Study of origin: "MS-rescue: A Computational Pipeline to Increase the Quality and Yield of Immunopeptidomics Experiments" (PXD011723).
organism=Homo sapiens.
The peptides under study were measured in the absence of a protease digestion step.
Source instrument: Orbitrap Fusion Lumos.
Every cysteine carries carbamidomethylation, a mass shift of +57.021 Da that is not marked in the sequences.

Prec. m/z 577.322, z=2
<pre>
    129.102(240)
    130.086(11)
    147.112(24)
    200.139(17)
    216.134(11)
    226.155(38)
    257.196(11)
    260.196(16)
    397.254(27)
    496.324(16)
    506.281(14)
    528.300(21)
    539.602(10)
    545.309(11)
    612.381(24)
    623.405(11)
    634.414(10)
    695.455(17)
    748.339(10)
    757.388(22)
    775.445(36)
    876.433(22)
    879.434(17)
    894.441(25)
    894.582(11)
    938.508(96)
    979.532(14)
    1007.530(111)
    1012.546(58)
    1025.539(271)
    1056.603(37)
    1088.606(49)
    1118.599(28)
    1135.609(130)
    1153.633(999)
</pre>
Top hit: KSYYSKHLK (99%)
Mods: none
Matched intensity: 79%
Backbone bonds with an ion: 7 of 8
Organism: Homo sapiens
Ion assignments: 147.112 -> y1 | 260.196 -> y2 | 397.254 -> y3 | 612.381 -> y5 | 775.445 -> y6 | 938.508 -> y7 | 1025.539 -> y8 | 216.134 -> b2 | 757.388 -> b6 | 894.441 -> b7 | 1007.530 -> b8 | 129.102 -> y1-18 | 130.086 -> y1-17 | 876.433 -> b7-18 | 979.532 -> a8 | 1153.633 -> precursor